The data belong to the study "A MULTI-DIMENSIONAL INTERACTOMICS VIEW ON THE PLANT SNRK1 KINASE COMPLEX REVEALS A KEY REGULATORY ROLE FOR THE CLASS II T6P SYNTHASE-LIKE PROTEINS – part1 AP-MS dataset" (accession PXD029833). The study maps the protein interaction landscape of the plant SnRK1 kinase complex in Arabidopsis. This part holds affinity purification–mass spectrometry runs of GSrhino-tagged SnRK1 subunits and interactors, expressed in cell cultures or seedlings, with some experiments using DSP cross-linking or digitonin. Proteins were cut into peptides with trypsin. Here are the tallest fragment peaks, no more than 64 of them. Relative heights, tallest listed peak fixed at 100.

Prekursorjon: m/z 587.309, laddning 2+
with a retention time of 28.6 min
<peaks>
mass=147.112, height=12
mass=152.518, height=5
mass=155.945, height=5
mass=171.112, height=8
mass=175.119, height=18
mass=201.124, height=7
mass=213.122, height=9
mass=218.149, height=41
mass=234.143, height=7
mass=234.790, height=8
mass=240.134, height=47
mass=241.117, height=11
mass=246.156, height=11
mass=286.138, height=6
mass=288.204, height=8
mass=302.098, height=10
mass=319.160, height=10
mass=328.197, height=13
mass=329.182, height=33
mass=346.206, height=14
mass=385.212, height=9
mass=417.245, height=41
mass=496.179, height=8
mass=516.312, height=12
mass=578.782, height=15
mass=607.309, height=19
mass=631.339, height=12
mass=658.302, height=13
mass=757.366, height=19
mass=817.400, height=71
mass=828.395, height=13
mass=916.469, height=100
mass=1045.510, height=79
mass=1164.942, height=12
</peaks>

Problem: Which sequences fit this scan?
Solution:
* KEVDDAVAQAK (prob. 0.99)

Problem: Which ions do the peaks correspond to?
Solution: 916.469 (y9); 1045.510 (y10); 817.400 (y8); 240.134 (b2-18); 417.245 (y4); 218.149 (y2); 329.182 (y3-17); 757.366 (b7); 346.206 (y3); 328.197 (y3-18); 658.302 (b6); 828.395 (b8); 516.312 (y5); 147.112 (y1); 241.117 (b2-17); 302.098 (DDA internal); 171.112 (AV internal); 201.124 (y2-17); 286.138 (DAV internal)

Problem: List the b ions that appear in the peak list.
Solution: b6, b7 and b8.

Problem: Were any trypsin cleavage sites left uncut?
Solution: The missed-cleavage count is 1, with no cut after K1.